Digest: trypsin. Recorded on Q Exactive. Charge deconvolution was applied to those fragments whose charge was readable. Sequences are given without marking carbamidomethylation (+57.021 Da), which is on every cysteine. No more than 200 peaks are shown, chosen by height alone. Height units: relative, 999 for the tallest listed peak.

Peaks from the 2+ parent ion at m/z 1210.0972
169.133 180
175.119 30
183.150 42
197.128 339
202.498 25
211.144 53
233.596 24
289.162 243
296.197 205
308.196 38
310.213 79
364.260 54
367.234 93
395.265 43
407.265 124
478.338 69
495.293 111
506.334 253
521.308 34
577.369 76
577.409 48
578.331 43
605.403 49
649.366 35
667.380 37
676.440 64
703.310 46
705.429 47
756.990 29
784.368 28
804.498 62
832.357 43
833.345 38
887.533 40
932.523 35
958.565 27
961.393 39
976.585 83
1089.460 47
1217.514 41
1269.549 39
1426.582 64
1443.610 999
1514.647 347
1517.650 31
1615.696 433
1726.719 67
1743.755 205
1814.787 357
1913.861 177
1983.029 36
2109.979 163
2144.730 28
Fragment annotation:
175.119  y1 +R
289.162  y2 +N
703.310  y6
832.357  y7 +E
961.393  y8 +E
1089.460  y9 +Q
1217.514  y10 +Q
1443.610  y12 +PE
1514.647  y13 +A
1615.696  y14 +T
1743.755  y15 +Q
1814.787  y16 +A
1913.861  y17 +V
2109.979  y19 +PV
197.128  b2 +VP
310.213  b3 +L
407.265  b4 +P
506.334  b5 +V
605.403  b6 +V
676.440  b7 +A
804.498  b8 +Q
976.585  b10 +TA
1426.582  y12-NH3
1726.719  y15-NH3
887.533  b9-H2O
958.565  b10-H2O
169.133  a2
478.338  a5
577.409  a6
183.150  internal PL-CO
211.144  internal PL
296.197  internal PVV
308.196  internal PLP
367.234  internal PVVA
495.293  internal PVVAQ
577.369  internal PLPVVA
Best candidate: VPLPVVAQTAPEQQEENNADNR [confident, 99%]
Modifications: none
Calculated monoisotopic mass: 2418.1775 Da
Precursor error: +1.0 ppm
Matched intensity: 90%
Cleavages seen: 16 of 21
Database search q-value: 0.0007
Observed mass: 2418.180 Da